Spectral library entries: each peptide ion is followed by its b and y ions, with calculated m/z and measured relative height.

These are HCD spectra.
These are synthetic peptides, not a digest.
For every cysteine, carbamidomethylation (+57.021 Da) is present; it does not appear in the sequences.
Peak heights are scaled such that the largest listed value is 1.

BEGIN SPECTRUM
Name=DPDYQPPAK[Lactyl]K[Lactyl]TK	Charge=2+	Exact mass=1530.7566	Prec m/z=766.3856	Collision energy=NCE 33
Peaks
• mz 147.113 intensity 0.128 y1
• mz 213.087 intensity 0.234 b2
• mz 248.160 intensity 0.076 y2
• mz 328.114 intensity 0.502 b3
• mz 448.277 intensity 0.061 y3
• mz 457.271 intensity 0.074 y7++
• mz 491.177 intensity 0.139 b4
• mz 619.236 intensity 0.124 b5
• mz 648.393 intensity 0.044 y4
• mz 816.483 intensity 0.131 y6
• mz 913.535 intensity 1.000 y7
• mz 1041.594 intensity 0.033 y8
• mz 1319.684 intensity 0.027 y10
END SPECTRUM

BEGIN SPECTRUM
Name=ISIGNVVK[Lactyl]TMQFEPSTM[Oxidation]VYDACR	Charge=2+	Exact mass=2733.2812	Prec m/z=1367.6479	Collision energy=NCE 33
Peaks
• mz 175.119 intensity 1.000 y1
• mz 201.123 intensity 0.899 b2
• mz 584.340 intensity 0.604 b6
• mz 672.782 intensity 0.421 y11++
• mz 883.525 intensity 0.491 b8
END SPECTRUM

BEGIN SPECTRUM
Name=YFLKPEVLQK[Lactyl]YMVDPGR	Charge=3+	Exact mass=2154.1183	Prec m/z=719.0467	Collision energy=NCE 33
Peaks
• mz 165.100 intensity 0.020 y3++
• mz 175.119 intensity 0.227 y1
• mz 311.139 intensity 0.139 b2
• mz 329.193 intensity 1.000 y3
• mz 424.223 intensity 0.037 b3
• mz 444.220 intensity 0.079 y4
• mz 543.289 intensity 0.115 y5
• mz 559.816 intensity 0.025 b9++
• mz 659.874 intensity 0.062 b10++
• mz 674.329 intensity 0.260 y6
• mz 837.392 intensity 0.222 y7
• mz 866.459 intensity 0.024 y14++
• mz 877.482 intensity 0.118 b7
• mz 990.566 intensity 0.039 b8
• mz 1037.508 intensity 0.100 y8
• mz 1118.625 intensity 0.067 b9
• mz 1165.567 intensity 0.034 y9
END SPECTRUM